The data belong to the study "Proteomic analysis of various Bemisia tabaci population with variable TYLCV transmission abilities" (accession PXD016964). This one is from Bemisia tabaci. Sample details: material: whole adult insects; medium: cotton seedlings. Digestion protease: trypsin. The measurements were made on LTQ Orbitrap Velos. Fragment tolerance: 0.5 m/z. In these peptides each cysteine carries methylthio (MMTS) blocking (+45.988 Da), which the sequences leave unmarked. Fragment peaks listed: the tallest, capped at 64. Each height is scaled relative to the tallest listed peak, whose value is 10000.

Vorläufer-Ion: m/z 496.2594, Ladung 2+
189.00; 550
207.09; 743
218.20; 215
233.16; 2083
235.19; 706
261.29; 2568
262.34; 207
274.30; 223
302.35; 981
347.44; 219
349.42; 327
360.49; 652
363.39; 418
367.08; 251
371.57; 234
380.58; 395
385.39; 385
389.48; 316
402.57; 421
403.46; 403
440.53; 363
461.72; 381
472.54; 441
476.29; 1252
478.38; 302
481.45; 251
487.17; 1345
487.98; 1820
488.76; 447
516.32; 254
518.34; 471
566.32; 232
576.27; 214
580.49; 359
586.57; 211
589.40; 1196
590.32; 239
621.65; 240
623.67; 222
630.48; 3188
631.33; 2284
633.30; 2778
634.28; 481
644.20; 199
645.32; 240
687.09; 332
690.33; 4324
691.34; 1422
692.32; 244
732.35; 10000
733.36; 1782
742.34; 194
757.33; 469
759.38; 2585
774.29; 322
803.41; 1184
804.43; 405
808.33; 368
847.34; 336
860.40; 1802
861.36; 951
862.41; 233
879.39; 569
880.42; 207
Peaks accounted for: [(218.20, "y_2"), (476.29, "y_4"), (589.40, "y_5"), (690.33, "y_6"), (803.41, "y_7"), (860.40, "y_8"), (189.00, "b_2"), (516.32, "b_5"), (645.32, "b_6"), (774.29, "b_7"), (487.17, "p-H2O++"), (487.98, "p-NH3++"), (590.32, "y_5 13C"), (691.34, "y_6 13C"), (804.43, "y_7 13C"), (861.36, "y_8 13C")]
Candidate: MGITLEEAK 0.99
Chemical formula: C42H74N10O15S
Precursor error: -1.3 ppm
Share of listed intensity explained: 29%
Cleavages seen: 7 of 8
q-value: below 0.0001
Source protein: Uncharacterized protein (BEMITA_LOCUS12881, A0A9P0ALX0)
Neutral mass: 990.504 Da
Residues whose order the peaks leave open: A8-K9